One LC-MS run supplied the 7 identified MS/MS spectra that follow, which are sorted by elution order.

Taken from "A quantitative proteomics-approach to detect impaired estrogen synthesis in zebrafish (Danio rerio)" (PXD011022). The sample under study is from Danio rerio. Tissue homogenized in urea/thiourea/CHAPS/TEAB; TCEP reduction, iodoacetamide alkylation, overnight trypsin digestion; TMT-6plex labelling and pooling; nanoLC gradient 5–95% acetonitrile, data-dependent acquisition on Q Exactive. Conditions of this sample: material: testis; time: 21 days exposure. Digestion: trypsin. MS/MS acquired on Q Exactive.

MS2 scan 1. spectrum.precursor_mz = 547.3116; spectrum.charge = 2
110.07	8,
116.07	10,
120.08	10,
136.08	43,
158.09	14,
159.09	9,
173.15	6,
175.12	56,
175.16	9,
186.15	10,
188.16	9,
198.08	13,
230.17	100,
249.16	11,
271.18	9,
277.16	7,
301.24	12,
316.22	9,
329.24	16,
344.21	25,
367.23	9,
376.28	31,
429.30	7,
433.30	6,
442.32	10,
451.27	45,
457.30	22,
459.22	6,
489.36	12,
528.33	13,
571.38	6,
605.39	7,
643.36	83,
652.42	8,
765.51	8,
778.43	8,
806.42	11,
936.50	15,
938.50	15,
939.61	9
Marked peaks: y1+ 175.12, y3+ 451.27, b1+ 344.21, b2+ 457.30, b3+ 528.33, b4+ 643.36, b5+ 806.42, y1-NH3+ 158.09, y2-NH3+ 271.18, a1+ 316.22, a2+ 429.30, a5+ 778.43, YL-CO internal 249.16, YL internal 277.16, imm Y 136.08, intact tag 230.17
Proposed sequence: [TMT6plex]-NLADYLR
P(correct): 98%
Monoisotopic mass: 1092.6130 Da
From protein: Proteasome subunit beta (psmb2, Q6DHI9)
Organism: Danio rerio

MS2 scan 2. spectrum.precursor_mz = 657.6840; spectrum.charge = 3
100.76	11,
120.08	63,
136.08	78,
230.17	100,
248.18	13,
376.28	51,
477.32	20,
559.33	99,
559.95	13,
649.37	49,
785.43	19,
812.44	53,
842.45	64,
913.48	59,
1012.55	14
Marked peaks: y1+ 376.28, y2+ 477.32, y4+ 649.37, y5+ 812.44, b3+ 559.33, b5+ 785.43, b6+ 842.45, b7+ 913.48, b8+ 1012.55, imm F 120.08, imm Y 136.08, intact tag 230.17
Proposed sequence: [TMT6plex]-TLDPEGAVFYGDTK[TMT6plex]
P(correct): 99%
Monoisotopic mass: 1970.0403 Da
From protein: Sex hormone-binding globulin (shbg, Q64HD0)
Organism: Danio rerio

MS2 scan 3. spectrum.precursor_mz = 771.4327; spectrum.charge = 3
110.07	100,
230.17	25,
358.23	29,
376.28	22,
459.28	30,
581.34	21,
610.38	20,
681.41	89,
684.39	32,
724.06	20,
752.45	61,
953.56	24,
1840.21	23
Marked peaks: y1+ 376.28, y3+ 610.38, y4+ 681.41, y5+ 752.45, b1+ 358.23, b2+ 459.28, b4+ 684.39, b7+ 953.56, imm H 110.07, intact tag 230.17
Proposed sequence: [TMT6plex]-QTPQIGVIEDLHAAAYK[TMT6plex]
P(correct): 99%
Monoisotopic mass: 2311.2942 Da
From protein: Cytochrome b-c1 complex subunit 2, mitochondrial (uqcrc2b, Q6IQ59)
Organism: Danio rerio

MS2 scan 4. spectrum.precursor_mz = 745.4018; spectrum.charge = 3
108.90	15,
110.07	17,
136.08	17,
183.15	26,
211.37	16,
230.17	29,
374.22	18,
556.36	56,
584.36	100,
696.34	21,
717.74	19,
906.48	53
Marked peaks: y3+ 696.34, y5+ 906.48, b2+ 374.22, b4+ 584.36, a4+ 556.36, imm Y 136.08, intact tag 230.17
Proposed sequence: [TMT6plex]-GSPIPIGSNYIPIC[Carbamidomethyl]C[Carbamidomethyl]K[TMT6plex]
P(correct): 90%
Monoisotopic mass: 2233.2005 Da
From protein: Piwi-like protein 2 (piwil2, A2CEI6)
Organism: Danio rerio

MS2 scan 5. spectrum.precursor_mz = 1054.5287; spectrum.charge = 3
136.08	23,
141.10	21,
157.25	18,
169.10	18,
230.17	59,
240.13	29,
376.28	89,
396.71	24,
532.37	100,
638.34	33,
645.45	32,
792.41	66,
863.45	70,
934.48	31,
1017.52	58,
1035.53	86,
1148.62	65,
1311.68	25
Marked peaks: y1+ 376.28, y3+ 532.37, y4+ 645.45, b4+ 638.34, b6+ 792.41, b7+ 863.45, b8+ 934.48, b9+ 1035.53, b10+ 1148.62, b11+ 1311.68, b9-H2O+ 1017.52, PA-CO internal 141.10, PA internal 169.10, PAA internal 240.13, imm Y 136.08, intact tag 230.17
Proposed sequence: [TMT6plex]-YTSGPGAATIYPAAGGSDDWAYDLGVK[TMT6plex]
P(correct): 90%
Monoisotopic mass: 3160.5759 Da
From protein: Carboxypeptidase B (cpb1, F1QJN9)
Organism: Danio rerio

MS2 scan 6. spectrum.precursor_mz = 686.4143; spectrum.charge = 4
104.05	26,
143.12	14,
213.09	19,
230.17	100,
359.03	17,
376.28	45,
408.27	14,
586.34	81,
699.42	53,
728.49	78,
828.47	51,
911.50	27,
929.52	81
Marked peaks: y1+ 376.28, y5+ 728.49, b4+ 586.34, b5+ 699.42, b6+ 828.47, b7+ 929.52, b7-H2O+ 911.50, imm M 104.05, intact tag 230.17
Proposed sequence: [TMT6plex]-AVEGLETMVASAGLVK[TMT6plex]PGVVK[TMT6plex]
P(correct): 90%
Monoisotopic mass: 2741.6334 Da
From protein: Gamma1b-synuclein (sncga, Q568R9)
Organism: Danio rerio

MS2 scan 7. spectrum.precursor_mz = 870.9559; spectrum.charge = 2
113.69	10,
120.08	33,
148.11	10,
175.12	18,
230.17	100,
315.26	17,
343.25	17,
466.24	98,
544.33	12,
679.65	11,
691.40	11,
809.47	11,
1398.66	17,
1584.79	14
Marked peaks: y1+ 175.12, y4+ 466.24, y12+ 1398.66, b1+ 343.25, b3+ 544.33, b4+ 691.40, a1+ 315.26, imm F 120.08, intact tag 230.17
Proposed sequence: [TMT6plex]-ISNFINELDSGFR
P(correct): 90%
Monoisotopic mass: 1739.9045 Da
From protein: Translin (tsn, Q4V9N1)
Organism: Danio rerio